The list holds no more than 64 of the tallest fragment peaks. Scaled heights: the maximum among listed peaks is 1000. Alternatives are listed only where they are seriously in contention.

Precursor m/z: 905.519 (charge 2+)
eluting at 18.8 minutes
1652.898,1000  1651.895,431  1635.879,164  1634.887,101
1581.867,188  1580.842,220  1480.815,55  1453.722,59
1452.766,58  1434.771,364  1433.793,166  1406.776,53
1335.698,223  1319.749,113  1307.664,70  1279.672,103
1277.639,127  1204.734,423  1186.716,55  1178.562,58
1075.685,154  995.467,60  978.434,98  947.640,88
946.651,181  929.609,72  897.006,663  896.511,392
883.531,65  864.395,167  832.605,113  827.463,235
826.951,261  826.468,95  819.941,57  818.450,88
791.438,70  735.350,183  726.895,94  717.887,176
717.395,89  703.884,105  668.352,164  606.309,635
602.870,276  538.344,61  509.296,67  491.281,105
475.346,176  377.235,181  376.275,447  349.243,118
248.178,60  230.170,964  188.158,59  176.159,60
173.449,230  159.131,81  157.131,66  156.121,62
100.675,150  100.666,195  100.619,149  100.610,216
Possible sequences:
- [TMT6plex]-FNDEENK[TMT6plex]VK[TMT6plex]: 99%
Molecular formula: C72[13C]12H135N16[15N]3O24; Calculated monoisotopic mass: 1809.0241 Da; Protein: Eukaryotic translation initiation factor 3 subunit G (EIF3G1, F4J6A1); Taxon: Arabidopsis thaliana; Observed mass: 1809.023 Da; Residues the ladder does not order: none
Annotation:
cleaved tag 230.170
a(1) 349.243
y(1) 376.275
b(1) 377.235
y(2) 475.346
b(2) 491.281
y(5)++ 538.344
y(6)++ 602.870
b(3) 606.309
b(7)++ 668.352
y(8)++ 717.395
b(8)++ 717.887
b(4) 735.350
y(3) 832.605
b(5) 864.395
parent-H2O++ 896.511
parent-NH3++ 897.006
y(4)-NH3 929.609
y(4) 946.651
b(6) 978.434
y(5) 1075.685
y(6)-H2O 1186.716
y(6) 1204.734
y(7) 1319.749
b(7) 1335.698
a(8) 1406.776
y(8) 1433.793
b(8) 1434.771

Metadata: The sample comes from Arabidopsis thaliana. Sample details: material: seedling. Cleavage enzyme: trypsin. Spectra were recorded on Q Exactive using HCD fragmentation.